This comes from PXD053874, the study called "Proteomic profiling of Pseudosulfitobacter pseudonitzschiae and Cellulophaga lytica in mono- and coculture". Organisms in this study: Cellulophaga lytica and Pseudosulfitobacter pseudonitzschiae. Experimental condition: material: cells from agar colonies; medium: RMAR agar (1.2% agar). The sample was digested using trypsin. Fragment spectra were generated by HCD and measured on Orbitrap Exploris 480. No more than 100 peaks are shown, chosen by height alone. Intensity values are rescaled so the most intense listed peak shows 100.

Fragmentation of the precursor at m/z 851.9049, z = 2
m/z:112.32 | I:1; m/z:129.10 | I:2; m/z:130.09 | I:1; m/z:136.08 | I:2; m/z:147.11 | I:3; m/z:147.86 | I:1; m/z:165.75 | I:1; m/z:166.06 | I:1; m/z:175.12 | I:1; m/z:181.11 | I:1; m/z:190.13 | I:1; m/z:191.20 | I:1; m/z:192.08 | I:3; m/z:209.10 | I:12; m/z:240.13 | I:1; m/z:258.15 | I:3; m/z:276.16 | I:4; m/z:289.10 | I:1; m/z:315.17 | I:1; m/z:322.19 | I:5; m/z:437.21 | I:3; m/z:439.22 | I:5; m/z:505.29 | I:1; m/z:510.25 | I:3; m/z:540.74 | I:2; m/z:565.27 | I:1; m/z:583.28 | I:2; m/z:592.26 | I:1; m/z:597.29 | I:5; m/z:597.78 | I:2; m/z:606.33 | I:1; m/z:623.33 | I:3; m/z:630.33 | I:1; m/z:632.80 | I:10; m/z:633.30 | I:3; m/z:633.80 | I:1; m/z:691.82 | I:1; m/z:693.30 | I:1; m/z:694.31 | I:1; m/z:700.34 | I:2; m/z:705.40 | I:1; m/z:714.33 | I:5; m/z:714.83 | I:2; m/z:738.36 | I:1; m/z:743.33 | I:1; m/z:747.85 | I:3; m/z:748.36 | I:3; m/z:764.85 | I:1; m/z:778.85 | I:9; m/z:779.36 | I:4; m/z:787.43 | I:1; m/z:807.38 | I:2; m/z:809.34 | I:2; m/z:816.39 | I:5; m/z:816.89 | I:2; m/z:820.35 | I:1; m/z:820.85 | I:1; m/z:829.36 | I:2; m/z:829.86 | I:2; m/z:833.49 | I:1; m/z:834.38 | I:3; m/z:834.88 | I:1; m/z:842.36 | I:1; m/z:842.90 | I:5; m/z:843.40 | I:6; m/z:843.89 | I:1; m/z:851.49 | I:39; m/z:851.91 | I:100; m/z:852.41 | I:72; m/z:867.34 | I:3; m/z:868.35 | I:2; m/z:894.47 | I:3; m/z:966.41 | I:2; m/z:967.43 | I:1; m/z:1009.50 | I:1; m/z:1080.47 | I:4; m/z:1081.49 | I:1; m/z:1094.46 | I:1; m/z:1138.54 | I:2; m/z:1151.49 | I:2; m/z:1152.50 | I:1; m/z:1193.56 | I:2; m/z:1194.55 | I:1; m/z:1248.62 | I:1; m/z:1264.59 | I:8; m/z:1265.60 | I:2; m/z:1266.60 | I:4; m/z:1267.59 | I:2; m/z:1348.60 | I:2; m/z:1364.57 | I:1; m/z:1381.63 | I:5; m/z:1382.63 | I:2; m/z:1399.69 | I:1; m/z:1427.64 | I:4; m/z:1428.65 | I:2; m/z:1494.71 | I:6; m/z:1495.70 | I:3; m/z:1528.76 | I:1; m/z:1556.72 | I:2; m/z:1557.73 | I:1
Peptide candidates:
#1 AHLDQEDRDLAYEK 0.99
Modifications: none
Error: -0.3 ppm
Explained intensity: 78%
Protein match: DUF2797 domain-containing protein (Celly_1933, F0RD55)
Protein positions: 85-98
Residues whose order the peaks leave open: none
Assignments:
ion	m/z
y1-H2O+	129.10
y1-NH3+	130.09
imm(Y)	136.08
y1+	147.11
a2+	181.11
b2+	209.10
y2-H2O+	258.15
y2+	276.16
b3+	322.19
b4+	437.21
y3+	439.22
y4+	510.25
b9++	540.74
b5+	565.27
b10++	597.29
b10++ M+1	597.78
y5-NH3+	606.33
y5+	623.33
b11++	632.80
b11++ M+1	633.30
b11++ M+2	633.80
b6+	694.31
b12++	714.33
b12++ M+1	714.83
y6+	738.36
y12++	747.85
y12++ M+1	748.36
b13++	778.85
b13++ M+1	779.36
y13-H2O++	807.38
b7+	809.34
y13++	816.39
y13++ M+1	816.89
prec-H2O++	842.90
prec-NH3++	843.40
prec++	851.91
prec++ M+1	852.41
y7+	894.47
y8+	1009.50
b9+	1080.47
y9+	1138.54
b10+	1193.56
b11+	1264.59
b11+ M+1	1265.60
y10+	1266.60
y11-NH3+	1364.57
y11+	1381.63
y11+ M+1	1382.63
b12+	1427.64
b12+ M+1	1428.65
y12+	1494.71
y12+ M+1	1495.70
b13+	1556.72
b13+ M+1	1557.73